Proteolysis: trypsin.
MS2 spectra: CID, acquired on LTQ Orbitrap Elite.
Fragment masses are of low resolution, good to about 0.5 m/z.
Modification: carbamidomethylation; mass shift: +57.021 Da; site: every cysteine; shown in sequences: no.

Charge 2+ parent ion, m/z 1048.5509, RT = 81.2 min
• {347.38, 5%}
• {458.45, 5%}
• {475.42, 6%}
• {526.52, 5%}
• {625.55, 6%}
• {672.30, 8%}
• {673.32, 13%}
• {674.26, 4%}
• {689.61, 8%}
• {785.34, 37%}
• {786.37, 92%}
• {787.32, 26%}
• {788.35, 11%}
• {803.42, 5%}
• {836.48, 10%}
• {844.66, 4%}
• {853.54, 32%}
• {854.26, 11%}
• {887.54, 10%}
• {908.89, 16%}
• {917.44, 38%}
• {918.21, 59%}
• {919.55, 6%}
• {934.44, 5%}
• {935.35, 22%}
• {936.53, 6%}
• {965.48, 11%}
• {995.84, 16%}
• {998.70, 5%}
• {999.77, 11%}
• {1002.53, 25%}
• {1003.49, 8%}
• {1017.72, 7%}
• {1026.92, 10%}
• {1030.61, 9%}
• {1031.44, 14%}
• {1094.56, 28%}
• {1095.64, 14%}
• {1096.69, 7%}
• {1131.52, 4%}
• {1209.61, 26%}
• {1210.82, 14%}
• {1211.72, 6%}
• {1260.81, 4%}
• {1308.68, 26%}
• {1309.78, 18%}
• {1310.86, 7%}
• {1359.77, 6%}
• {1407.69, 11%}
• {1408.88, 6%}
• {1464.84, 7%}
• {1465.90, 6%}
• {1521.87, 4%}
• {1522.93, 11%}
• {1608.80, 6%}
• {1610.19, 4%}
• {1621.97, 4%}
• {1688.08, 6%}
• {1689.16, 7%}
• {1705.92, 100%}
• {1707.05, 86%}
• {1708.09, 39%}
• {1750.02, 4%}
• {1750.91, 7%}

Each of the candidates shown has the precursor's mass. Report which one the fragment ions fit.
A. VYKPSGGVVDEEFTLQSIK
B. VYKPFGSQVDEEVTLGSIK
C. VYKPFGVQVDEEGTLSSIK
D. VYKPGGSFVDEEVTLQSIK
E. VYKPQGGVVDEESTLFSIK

Best fit: A

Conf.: 0.99
Fragment annotation:
1705.92 y16
1707.05 y16 iso1
917.44 y17^2
853.54 y16^2
1094.56 y9
1308.68 y11
1209.61 y10
1002.53 b10
1309.78 y11 iso1
1095.64 y9 iso1
965.48 y8
1407.69 y12 or b13
887.54 b9
836.48 y7
689.61 y6 or b7
1003.49 b10 iso1
672.30 b7-NH3
1464.84 y13
1465.90 y13 iso1
1608.80 y15
475.42 y4
347.38 y3
1260.81 b12
1621.97 b15
1750.02 b16
1131.52 b11
1521.87 y14